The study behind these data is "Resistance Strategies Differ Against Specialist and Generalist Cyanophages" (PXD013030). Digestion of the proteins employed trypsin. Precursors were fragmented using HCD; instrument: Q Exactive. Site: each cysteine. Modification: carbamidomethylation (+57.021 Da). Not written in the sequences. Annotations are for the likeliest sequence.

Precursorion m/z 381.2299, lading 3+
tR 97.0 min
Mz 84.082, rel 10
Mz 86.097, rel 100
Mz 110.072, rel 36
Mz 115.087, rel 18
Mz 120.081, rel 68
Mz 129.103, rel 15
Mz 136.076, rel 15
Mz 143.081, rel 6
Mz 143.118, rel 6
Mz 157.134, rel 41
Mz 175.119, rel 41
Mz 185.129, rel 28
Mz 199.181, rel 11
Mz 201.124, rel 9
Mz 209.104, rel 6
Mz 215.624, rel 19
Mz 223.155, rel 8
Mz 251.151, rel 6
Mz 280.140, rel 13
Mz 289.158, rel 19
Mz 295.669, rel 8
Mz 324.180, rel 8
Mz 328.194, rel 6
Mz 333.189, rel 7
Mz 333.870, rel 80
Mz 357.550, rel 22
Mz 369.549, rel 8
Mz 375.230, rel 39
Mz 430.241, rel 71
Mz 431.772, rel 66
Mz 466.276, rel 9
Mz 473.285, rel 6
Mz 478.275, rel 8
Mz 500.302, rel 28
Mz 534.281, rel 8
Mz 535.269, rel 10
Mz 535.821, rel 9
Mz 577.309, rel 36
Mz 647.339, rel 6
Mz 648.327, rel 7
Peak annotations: immonium L/I (86.097); immonium H (110.072); a2 (115.087); b2 (143.081); y1 (175.119); b3 (280.140); y8 3+ (333.870); y9 3+ (357.550); y6 2+ (375.230); y7 2+ (431.772); y8 2+ (500.302); y9 2+ (535.821)
Sequence: AAHIIARPHR - almost certain, 99%
Modifications: none
Elemental formula: C50H84N20O11
Calculated monoisotopic mass: 1140.6628 Da
Mass error: +4.4 ppm
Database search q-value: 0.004
Observed mass: 1140.668 Da
Residues whose order the peaks leave open: I5-H9